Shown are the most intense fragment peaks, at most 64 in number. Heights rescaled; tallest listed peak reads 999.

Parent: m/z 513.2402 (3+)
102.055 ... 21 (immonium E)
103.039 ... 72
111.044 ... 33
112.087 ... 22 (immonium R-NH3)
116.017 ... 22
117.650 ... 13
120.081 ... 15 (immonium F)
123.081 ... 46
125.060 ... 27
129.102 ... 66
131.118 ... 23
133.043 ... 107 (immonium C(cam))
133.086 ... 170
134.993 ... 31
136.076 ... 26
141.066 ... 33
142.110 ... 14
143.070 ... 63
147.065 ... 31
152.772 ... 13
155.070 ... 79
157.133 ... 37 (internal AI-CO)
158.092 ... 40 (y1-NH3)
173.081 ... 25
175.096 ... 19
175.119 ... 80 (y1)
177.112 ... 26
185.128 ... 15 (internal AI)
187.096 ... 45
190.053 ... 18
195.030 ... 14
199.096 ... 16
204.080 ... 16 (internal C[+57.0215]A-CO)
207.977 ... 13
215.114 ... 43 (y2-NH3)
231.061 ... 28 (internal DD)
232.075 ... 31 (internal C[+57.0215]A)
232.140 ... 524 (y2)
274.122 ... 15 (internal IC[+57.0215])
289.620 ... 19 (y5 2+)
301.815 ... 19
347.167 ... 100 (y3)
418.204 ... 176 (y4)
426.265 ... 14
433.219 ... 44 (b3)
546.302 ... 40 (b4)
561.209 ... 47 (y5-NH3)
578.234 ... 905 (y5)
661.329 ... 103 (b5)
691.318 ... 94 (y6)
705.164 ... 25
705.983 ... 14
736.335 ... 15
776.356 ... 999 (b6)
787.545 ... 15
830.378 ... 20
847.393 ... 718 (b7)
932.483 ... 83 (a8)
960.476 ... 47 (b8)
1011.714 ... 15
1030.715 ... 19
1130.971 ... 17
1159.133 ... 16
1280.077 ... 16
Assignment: RFEIDDAIC[+57.0215]ADGR (0.99)
Modified residues: carbamidomethylation on C9
Formula: C63H100N20O23S
Matched intensity: 79%
Bonds covered: 10 of 12
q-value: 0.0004
Order not shown by the fragments: R1-E3

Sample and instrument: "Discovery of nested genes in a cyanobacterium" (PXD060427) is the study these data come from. The sample was prepared from Synechocystis sp. PCC 6803. Conditions of this sample: strain: PCC 6803; material: cells; genotype: wild type with plasmid pVZ322S expressing Chr1_116115-3xFLAG; treatment: bait: Chr1_116115-3xFLAG; time: 24 h after rhamnose induction; medium: CD medium (high-density cultivation); extract: anti-FLAG co-immunoprecipitation eluate. Protein digestion was performed with trypsin. MS used: Q Exactive HF. The software merged each recognised isotope cluster into one peak at charge 1.